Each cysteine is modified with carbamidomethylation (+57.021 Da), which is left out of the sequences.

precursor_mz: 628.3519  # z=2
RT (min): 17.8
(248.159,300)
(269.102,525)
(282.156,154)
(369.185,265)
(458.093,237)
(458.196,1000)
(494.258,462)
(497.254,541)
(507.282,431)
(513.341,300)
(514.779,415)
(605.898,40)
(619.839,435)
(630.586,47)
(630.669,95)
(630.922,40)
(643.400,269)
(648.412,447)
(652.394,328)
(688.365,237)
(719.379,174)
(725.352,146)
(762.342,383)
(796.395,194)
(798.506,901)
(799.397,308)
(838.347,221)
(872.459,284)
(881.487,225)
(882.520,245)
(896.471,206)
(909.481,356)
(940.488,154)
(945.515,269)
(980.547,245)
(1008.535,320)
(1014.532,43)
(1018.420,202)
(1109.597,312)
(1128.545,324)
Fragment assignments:
248.16 y2
798.51 y8
458.20 b4
725.35 b7
796.40 b8
909.48 b9
1008.54 b10
1109.60 b11
513.34 y5-H2O
980.55 a10
619.84 prec-NH3^2+
Putative IDs:
1. RGEDPGLALVTK (confident, 99%)
Modifications: none; Elemental formula: C54H94N16O18; Calculated mass: 1254.6932 Da; Precursor error: -3.1 ppm; Explained intensity: 37%; Cleavages seen: 6 of 11; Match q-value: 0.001; Measured neutral mass: 1254.689 Da; Stretches of unproven order: R1-D4, P5-L7

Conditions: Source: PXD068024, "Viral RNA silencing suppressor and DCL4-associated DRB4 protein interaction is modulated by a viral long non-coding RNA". In terms of species, the sample is from Nicotiana benthamiana. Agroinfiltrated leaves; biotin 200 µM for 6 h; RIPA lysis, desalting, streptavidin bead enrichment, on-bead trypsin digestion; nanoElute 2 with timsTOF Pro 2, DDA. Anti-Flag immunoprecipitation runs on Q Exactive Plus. The sample: material: leaf; treatment: TurboID-EYFP-p14 (bait); extract: streptavidin enrichment of biotinylated proteins; dose: 200 µM biotin; time: 40 h post-infiltration plus 6 h biotin; method: timsTOF Pro 2, DDA. Protease used: trypsin.